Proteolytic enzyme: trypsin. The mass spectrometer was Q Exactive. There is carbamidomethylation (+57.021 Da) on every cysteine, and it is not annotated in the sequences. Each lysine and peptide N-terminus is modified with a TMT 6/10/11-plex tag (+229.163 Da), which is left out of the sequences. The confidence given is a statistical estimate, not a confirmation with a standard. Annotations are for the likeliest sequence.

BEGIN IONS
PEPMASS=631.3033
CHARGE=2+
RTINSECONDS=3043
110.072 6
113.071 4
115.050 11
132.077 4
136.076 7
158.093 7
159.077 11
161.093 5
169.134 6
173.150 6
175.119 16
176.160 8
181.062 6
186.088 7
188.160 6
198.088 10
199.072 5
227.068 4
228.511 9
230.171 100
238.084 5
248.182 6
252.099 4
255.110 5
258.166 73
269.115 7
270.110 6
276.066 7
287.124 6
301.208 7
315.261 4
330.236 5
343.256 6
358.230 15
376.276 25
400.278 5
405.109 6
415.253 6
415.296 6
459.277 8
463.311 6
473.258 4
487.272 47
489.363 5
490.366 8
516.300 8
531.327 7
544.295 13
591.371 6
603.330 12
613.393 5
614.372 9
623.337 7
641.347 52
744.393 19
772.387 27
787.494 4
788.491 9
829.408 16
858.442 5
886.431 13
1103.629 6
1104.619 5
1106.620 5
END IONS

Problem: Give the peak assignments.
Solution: 161.093 [y2 +AA], 358.230 [b1 +Q], 487.272 [b2 +E], 641.347 [b4 +PG], 772.387 [b5 +M], 829.408 [b6 +G], 886.431 [b7 +G], 623.337 [b4-H2O], 330.236 [a1], 459.277 [a2], 744.393 [a5], 230.171 [intact tag]

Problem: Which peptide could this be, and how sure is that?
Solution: QEPGMGGQSAA (secure)